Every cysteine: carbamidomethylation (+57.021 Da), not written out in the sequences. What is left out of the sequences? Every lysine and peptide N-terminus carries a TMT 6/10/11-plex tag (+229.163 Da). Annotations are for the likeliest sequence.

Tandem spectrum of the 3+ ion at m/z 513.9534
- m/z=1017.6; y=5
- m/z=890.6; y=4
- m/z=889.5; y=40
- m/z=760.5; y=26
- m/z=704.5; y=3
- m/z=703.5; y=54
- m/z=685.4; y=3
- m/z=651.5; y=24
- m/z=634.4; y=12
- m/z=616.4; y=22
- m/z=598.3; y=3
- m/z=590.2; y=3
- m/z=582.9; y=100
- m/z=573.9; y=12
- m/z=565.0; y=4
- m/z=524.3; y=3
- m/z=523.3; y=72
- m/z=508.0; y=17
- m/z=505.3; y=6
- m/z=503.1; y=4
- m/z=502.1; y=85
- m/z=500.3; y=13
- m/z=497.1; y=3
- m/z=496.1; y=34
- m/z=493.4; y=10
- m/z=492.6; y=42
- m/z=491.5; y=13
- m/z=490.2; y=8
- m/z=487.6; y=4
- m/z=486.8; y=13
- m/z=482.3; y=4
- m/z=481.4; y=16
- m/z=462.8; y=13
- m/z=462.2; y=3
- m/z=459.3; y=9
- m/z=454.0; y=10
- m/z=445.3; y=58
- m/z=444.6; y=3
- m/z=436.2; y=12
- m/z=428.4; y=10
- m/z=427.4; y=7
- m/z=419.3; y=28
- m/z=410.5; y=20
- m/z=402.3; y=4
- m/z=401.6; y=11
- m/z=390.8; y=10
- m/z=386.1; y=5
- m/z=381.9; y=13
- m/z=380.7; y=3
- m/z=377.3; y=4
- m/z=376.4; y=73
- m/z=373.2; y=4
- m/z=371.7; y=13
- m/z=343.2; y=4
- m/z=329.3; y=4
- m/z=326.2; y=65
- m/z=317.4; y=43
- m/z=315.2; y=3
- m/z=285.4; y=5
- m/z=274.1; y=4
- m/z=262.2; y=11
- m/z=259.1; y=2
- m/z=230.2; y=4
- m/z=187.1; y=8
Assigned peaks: 376.4 = y1+ +K, 523.3 = y2+ +M[Oxidation], 262.2 = y2++, 651.5 = y3+ +Q, 326.2 = y3++, 390.8 = y4++ +E, 419.3 = y5++ +G, 462.8 = y6++ +S, 329.3 = b1+ +V, 428.4 = b2+ +V, 616.4 = b4+ +ST, 703.5 = b5+ +S, 760.5 = b6+ +G, 380.7 = b6++, 889.5 = b7+ +E, 445.3 = b7++, 1017.6 = b8+ +Q, 582.9 = b9++ +M[Oxidation], 634.4 = y3-NH3+, 454.0 = y6-H2O++, 685.4 = b5-H2O+, 343.2 = b5-H2O++, 371.7 = b6-H2O++, 436.2 = b7-H2O++, 500.3 = b8-H2O++, 573.9 = b9-H2O++, 508.0 = precursor-H2O+++, 377.3 = y1+ iso1, 524.3 = y2+ iso1, 704.5 = b5+ iso1, 890.6 = b7+ iso1
Match: VVSTSGEQM[Oxidation]K
Match confidence: 0.99
Not ruled out: nothing close
Modified residues: oxidation on M9
Precursor error: +0.2 ppm
Bonds covered: 8 of 9
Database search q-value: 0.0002
Species: Homo sapiens
Neutral mass: 1538.838 Da
Stretches of unproven order: S3-T4

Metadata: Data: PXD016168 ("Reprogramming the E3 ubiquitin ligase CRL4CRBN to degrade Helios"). The sample was obtained from Homo sapiens. The protease here was trypsin. These are CID spectra acquired on Orbitrap Fusion Lumos. Fragment masses are of low resolution, good to about 0.5 m/z.